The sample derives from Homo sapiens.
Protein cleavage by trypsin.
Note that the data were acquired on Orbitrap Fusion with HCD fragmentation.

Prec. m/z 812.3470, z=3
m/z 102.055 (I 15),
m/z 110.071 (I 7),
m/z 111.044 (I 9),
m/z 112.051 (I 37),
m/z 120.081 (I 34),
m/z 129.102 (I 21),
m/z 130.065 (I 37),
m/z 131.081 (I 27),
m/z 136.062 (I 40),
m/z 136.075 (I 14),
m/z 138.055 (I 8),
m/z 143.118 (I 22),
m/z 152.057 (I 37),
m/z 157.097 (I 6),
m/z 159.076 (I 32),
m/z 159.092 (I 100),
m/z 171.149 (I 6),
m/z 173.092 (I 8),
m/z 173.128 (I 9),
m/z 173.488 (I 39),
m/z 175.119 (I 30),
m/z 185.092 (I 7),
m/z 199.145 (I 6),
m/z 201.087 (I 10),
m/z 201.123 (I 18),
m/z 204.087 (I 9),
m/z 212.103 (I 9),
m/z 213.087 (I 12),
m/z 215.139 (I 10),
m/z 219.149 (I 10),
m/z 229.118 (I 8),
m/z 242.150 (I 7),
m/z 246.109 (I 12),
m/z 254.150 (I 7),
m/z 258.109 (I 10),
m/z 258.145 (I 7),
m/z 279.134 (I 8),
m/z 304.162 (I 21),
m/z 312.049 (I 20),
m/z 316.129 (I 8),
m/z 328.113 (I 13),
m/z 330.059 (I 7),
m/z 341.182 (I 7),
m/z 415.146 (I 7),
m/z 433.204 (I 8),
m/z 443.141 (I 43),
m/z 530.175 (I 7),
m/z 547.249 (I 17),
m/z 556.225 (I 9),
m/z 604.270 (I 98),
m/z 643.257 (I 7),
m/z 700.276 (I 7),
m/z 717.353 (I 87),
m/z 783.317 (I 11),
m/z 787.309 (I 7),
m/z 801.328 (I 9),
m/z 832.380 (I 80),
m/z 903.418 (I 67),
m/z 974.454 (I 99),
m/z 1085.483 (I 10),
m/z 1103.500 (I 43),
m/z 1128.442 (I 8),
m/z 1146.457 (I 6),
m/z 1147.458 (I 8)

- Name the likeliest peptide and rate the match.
  SASPDDDLGSSNWEAADLGNEER
Posterior probability: 0.99
Alternative assignments: nothing close

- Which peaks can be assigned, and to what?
  y1 175.119
y2 304.162
y3 433.204
y4 547.249
y5 604.270
y6 717.353
y7 832.380
y8 903.418
y9 974.454
y10 1103.500
b2 159.076
b3 246.109
b8 801.328
b12 1146.457
y10-H2O 1085.483
b8-H2O 783.317
b12-H2O 1128.442
a2 131.081
internal SP-CO 157.097
internal EA-CO 173.092
internal SP 185.092
internal EA 201.087
internal DL-CO 201.123
internal PD 213.087
internal DL 229.118
internal AAD 258.109
internal LGS 258.145
internal WE 316.129
internal PDD 328.113
internal SPDD 415.146
internal PDDD 443.141
internal PDDDL 556.225
immonium E 102.055
immonium W 159.092
b12+i 1147.458

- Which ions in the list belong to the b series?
  b2, b3, b8 and b12.